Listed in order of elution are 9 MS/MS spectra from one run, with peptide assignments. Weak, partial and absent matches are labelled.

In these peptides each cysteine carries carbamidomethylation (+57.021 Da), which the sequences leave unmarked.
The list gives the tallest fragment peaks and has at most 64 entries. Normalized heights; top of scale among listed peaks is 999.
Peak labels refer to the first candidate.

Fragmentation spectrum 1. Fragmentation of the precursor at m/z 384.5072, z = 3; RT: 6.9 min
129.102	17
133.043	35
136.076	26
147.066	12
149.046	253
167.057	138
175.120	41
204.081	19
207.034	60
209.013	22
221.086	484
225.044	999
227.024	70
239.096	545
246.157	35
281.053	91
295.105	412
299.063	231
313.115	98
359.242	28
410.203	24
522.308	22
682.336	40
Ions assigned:
133.043 a1
136.076 immonium Y
175.120 y1
204.081 a2
246.157 y2
359.242 y3
410.203 y6²⁺
522.308 y4
682.336 y5
Possible identities:
1. CATHCYIAR - 90%
Share of listed intensity explained: 7% | Order not fixed by the main ion series: C1-T3

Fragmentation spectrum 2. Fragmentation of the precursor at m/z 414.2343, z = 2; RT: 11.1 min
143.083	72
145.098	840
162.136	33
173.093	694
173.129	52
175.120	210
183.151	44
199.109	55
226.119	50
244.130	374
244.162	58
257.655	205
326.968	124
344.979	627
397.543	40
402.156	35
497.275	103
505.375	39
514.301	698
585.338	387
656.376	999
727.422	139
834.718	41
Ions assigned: none
Possible identities: unknown

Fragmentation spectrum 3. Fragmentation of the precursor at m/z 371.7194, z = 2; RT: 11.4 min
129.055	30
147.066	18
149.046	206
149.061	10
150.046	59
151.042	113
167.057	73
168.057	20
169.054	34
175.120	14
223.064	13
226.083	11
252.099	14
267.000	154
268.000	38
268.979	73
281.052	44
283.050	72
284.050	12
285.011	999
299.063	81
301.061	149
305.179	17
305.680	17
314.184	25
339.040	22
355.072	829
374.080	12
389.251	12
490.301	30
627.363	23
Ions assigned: none
Possible identities: no confident match

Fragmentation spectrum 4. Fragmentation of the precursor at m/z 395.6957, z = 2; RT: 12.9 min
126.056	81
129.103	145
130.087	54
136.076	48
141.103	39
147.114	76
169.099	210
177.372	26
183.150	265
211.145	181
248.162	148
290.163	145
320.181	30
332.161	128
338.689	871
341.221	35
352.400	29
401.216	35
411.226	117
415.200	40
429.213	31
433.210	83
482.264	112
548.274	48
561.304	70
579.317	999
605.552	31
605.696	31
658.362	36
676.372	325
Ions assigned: none
Possible identities: unknown

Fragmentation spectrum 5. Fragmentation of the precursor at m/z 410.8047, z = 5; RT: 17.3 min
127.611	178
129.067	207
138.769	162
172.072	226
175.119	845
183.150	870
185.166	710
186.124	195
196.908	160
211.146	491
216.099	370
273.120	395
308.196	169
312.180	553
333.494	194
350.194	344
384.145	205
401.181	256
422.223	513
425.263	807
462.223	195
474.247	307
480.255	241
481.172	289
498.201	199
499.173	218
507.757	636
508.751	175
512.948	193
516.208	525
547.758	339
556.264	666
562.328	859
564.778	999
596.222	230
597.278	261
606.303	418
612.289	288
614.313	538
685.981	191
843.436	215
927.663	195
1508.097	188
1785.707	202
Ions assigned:
172.072 internal NG
175.119 y1
183.150 internal PL-CO
211.146 internal PL
216.099 b2
273.120 b3
312.180 y2
350.194 y5²⁺
401.181 b4
422.223 y7²⁺
425.263 y3
498.201 b5-H2O
499.173 b5-NH3
507.757 y9²⁺
516.208 b5
556.264 y10-NH3²⁺
562.328 y4
564.778 y10²⁺
614.313 y11²⁺
843.436 y7
Possible identities:
1. TNGQDPPLVNGNGSHHLHR - 99%
Share of listed intensity explained: 64% | Order not fixed by the main ion series: T1-N2, P6-L8, G11-N12, G13-S14

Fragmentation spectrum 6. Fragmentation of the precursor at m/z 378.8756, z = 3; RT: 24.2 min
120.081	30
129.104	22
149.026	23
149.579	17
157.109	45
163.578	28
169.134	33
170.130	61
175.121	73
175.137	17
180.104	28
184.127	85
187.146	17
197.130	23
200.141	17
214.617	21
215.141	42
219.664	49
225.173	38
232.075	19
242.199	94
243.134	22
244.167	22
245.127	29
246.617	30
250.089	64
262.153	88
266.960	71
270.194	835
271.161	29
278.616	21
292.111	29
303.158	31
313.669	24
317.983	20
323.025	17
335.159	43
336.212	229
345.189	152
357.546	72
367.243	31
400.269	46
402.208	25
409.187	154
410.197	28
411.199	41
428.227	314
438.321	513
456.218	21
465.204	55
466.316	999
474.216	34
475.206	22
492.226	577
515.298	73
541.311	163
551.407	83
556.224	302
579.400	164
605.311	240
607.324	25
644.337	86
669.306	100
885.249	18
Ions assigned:
157.109 y1-H2O
169.134 internal PV-CO
175.121 y1
184.127 b3²⁺
197.130 internal PV
242.199 a2
245.127 y2-NH3
246.617 y4-CH4SO²⁺
262.153 y2
270.194 b2
278.616 y4²⁺
303.158 y5-CH4SO²⁺
335.159 y5²⁺
345.189 y3-CH4SO
357.546 precursor-CH4SO³⁺
367.243 b3
409.187 y3
438.321 a4
466.316 b4
492.226 y4-CH4SO
551.407 a5
556.224 y4
579.400 b5
605.311 y5-CH4SO
669.306 y5
Possible identities:
1. RIPVIM[Oxidation]M[Oxidation]SR - 99%
Share of listed intensity explained: 72% | Order not fixed by the main ion series: R1-I2

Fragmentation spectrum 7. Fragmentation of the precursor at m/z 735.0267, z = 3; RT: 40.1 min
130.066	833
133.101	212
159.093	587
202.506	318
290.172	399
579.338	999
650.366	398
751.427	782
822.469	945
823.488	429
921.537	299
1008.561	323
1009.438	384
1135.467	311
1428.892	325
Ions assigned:
159.093 immonium W
290.172 y5²⁺
579.338 y5
650.366 y6
751.427 y7
822.469 y8
921.537 y9
1008.561 y10
1009.438 b9
Possible identities:
1. GNLSHQENEWSVATAPVHAR - 90%
Share of listed intensity explained: 68% | Protein match: Two-component response regulator-like APRR1 (APRR1, Q9LKL2) | Order not fixed by the main ion series: G1-E9, P16-R20

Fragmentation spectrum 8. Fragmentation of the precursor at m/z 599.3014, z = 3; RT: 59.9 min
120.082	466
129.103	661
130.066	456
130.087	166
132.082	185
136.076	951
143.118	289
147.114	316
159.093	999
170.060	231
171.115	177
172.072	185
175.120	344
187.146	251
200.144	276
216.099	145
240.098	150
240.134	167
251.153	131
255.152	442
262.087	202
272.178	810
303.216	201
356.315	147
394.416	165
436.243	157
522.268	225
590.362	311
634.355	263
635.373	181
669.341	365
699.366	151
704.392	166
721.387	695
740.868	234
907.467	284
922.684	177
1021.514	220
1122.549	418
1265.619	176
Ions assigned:
159.093 immonium W
175.120 y1
262.087 internal GGM[Oxidation]
272.178 a2
303.216 y2
634.355 y5
721.387 y6
907.467 y7
1021.514 y8
1122.549 y9
Possible identities:
1. WLGGM[Oxidation]LTNWSTTEKR - 85%
2. W[Oxidation]LGGMLTNWSTTEKR - 5%
Share of listed intensity explained: 35% | Protein match: Small ribosomal subunit protein uS2c (rps2, P56797) | Order not fixed by the main ion series: W1-L6, T11-E13

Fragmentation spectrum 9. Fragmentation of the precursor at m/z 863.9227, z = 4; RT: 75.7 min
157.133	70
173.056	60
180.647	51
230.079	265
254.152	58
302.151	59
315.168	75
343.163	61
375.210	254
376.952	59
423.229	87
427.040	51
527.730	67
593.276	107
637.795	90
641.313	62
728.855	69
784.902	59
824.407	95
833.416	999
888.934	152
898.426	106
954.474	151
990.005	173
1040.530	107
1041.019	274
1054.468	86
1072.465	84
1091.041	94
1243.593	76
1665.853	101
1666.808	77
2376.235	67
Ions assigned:
173.056 b2
230.079 b3
315.168 a4
343.163 b4
375.210 y3
423.229 internal PPLD
641.313 y5
784.902 y14²⁺
824.407 y15-H2O²⁺
833.416 y15²⁺
888.934 y16-H2O²⁺
954.474 y17²⁺
990.005 y18²⁺
1040.530 y19²⁺
1072.465 b13-H2O
1243.593 y11
1665.853 y15
Possible identities:
1. DGGLGADGTATSSLAVTAIEPPLDHLAGSHHEPMK - 90%
Share of listed intensity explained: 67% | Protein match: Two-component response regulator-like APRR1 (APRR1, Q9LKL2) | Order not fixed by the main ion series: D1-G2, G5-V16, I19-E20, P22-D24, H25-H30, H31-E32, P33-K35

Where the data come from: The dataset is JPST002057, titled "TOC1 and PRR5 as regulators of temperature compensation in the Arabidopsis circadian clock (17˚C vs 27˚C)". Origin (species): Arabidopsis thaliana. Proteins were cut into peptides with trypsin. Spectra were recorded on Orbitrap Exploris 480 using HCD fragmentation.